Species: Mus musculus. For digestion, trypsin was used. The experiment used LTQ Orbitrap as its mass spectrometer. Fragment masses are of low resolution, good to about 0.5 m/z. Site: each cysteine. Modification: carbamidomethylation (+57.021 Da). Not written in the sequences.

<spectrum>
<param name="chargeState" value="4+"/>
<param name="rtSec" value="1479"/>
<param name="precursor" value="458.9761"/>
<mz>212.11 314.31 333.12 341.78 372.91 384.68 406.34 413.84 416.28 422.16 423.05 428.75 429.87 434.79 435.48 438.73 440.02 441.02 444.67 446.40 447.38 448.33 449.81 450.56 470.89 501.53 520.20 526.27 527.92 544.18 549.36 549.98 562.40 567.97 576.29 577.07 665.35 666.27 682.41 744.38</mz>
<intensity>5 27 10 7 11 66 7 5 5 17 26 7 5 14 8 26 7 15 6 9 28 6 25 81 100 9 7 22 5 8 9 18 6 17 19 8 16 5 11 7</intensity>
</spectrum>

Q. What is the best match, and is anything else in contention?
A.
1. WATHGEPNPVNSHPQR[Label:13C(6)] - confident

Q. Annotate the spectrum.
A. {"406.34": "y3", "744.38": "y6", "372.91": "y6++", "470.89": "y8++", "314.31": "y8+++", "527.92": "y9++", "576.29": "y10++", "384.68": "y10+++", "549.98": "y15+++", "682.41": "b6", "341.78": "b6++", "447.38": "b8++", "526.27": "y4-NH3 or y14+++"}

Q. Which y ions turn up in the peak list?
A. y3, y6, y8, y9, y10 and y15.

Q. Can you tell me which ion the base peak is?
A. m/z 470.89 is due to y8++, that is, the last 8 residues (PVNSHPQR), charge 2+.